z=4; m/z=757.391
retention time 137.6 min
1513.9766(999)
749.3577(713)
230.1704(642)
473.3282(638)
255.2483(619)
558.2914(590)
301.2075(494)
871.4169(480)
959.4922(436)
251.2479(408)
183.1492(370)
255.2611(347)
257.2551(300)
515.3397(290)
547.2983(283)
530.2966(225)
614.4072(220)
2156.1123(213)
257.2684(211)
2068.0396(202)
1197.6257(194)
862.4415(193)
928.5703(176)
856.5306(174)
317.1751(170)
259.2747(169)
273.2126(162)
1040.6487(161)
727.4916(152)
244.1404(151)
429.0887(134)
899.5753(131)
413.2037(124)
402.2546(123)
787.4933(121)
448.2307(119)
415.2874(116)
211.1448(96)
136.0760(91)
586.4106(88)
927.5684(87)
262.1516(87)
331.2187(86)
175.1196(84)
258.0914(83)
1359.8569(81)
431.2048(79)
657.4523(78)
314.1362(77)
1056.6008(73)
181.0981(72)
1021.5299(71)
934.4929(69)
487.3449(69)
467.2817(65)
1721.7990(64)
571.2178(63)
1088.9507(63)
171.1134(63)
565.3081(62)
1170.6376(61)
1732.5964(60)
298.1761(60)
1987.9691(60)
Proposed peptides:
  [TMT6plex]-APC[Carbamidomethyl]PTDPILRPAYQGSNPISDVWSR	90%
Mods: a TMT 6/10/11-plex tag on the N-terminus and carbamidomethylation on C3 | Formula: C131[13C]4H209N36[15N]O40S | Calculated mass: 3025.5283 Da | Share of listed intensity explained: 43% | Bonds covered: 10 of 24 | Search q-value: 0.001 | Organism: Cyprinodon variegatus | Neutral mass: 3025.535 Da | Order taken from the database: P2-C3, P4-D6, P7-N17, S20-D21
Fragment matches: 175.1196 y1+, 262.1516 y2+, 448.2307 y3+, 547.2983 y4+, 749.3577 y6+, 862.4415 y7+, 959.4922 y8+, 2156.1123 y19+, 301.2075 b1+, 558.2914 b3+, 871.4169 b6+, 2068.0396 b17+, 244.1404 y2-H2O+, 431.2048 y3-NH3+, 1021.5299 y18-NH3++, 273.2126 a1+, 530.2966 a3+, 298.1761 PIS internal, 314.1362 PTD internal, 413.2037 PISD internal, 571.2178 PC[Carbamidomethyl]PTD internal, 136.0760 imm Y, 230.1704 cleaved tag

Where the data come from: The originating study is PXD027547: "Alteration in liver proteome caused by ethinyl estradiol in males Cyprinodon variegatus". The sample material stems from Cyprinodon variegatus. Conditions of this sample: run type: fraction series; material: liver; sex: male; TMT mix: 5 ethinyl estradiol 100 ng/L pools and 5 solvent control (DMSO) pools; time: 7 days exposure. Digestion was done with trypsin. Instrument | LTQ Orbitrap Elite.